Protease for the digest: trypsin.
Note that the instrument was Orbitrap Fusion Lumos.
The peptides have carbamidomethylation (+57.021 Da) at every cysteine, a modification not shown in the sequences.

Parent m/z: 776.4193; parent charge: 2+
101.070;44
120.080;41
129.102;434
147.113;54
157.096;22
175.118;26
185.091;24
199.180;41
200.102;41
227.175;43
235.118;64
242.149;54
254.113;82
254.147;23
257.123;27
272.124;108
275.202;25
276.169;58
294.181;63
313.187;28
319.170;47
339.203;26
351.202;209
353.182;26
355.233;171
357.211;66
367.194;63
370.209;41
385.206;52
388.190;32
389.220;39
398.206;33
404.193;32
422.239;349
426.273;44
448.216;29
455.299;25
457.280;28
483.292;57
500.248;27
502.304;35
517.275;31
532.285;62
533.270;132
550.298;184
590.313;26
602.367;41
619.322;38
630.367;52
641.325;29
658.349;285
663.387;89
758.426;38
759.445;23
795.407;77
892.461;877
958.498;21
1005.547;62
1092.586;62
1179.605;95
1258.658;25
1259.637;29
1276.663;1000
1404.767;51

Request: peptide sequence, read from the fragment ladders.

The precursor m/z of 776.4193 at charge 2+ translates to a neutral mass of 1550.824 Da.

y series, read from the C-terminus, beginning at water plus a proton (19.018):
y1 175.118: +156.100 = R
y3 319.170: +144.052 = a gap consistent with G + S
y4 448.216: +129.046 = E
y6 658.349: +210.133 = a gap consistent with L/I + P
y7 795.407: +137.058 = H
y8 892.461: +97.054 = P
y9 1005.547: +113.086 = L/I
y10 1092.586: +87.039 = S
y11 1179.605: +87.019 = S
y12 1276.663: +97.058 = P
y13 1404.767: +128.104 = K
Mass difference, last y ion to MH+: 147.06 = F

Together the steps give FKPSSLPH<gap 210.133>E<gap 144.052>R, with each open stretch written as its mass. Each L may be isoleucine.

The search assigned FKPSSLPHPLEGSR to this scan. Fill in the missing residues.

210.133: PL, 210.137 by calculation
144.052: GS, 144.053 by calculation
Calculated mass 1550.821 Da; observed 1550.824 Da.

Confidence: near certain, 99%
Fragment assignments:
mz,ion
175.12,y1
319.17,y3
448.22,y4
658.35,y6
795.41,y7
398.21,y7++
892.46,y8
1005.55,y9
1092.59,y10
1179.61,y11
590.31,y11++
1276.66,y12
1404.77,y13
276.17,b2
641.33,y6-NH3
1258.66,y12-H2O
1259.64,y12-NH3
370.21,b7-H2O++
157.10,internal PS-CO
185.09,internal PS
235.12,internal PH
254.11,internal PSS-H2O
272.12,internal PSS
313.19,internal KPS
385.21,internal PSSL
619.32,internal PSSLPH
120.08,immonium F